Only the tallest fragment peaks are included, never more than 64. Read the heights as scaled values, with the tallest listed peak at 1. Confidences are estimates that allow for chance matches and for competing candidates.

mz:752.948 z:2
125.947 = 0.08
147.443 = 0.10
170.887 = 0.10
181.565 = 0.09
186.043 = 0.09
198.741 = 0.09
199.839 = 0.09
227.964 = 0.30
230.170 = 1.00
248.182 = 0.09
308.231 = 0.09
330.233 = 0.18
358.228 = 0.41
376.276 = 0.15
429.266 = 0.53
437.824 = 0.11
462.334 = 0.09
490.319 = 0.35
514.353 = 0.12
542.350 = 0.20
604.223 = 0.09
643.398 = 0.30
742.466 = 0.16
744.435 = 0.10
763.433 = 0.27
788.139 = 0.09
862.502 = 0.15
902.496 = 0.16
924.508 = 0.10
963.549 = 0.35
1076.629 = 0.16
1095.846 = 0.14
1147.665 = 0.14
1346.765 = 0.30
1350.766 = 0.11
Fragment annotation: 230.170 -> tag ion, 330.233 -> a1, 358.228 -> b1, 376.276 -> y1, 429.266 -> b2, 490.319 -> y2, 514.353 -> a3, 542.350 -> b3, 643.398 -> b4, 742.466 -> b5, 744.435 -> p-NH3++, 763.433 -> y4, 862.502 -> y5, 902.496 -> b6, 963.549 -> y6, 1076.629 -> y7, 1147.665 -> y8
Rank 1: [TMT6plex]-QAITVC[Carbamidomethyl]INK[TMT6plex] (confident, 99%)
Modifications: a TMT 6/10/11-plex tag on the N-terminus, carbamidomethylation on C6 and a TMT 6/10/11-plex tag on K9
Calculated mass: 1503.8849 Da
Intensity explained: 69%
Bonds covered: 8 of 8
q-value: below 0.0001
Measured neutral mass: 1503.881 Da
Residues whose order the peaks leave open: none

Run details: The sample was sourced from Drosophila melanogaster. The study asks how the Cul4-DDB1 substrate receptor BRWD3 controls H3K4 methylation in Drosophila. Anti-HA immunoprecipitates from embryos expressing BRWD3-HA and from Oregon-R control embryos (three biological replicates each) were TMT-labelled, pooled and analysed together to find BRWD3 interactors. The sample: material: embryos; time: 18-24 h after egg laying; extract: anti-HA immunoprecipitation; mixed conditions: BRWD3-HA IP and Oregon-R control IP, 3 replicates each. The protease used was trypsin. Instrument: Orbitrap Fusion; fragmentation: HCD.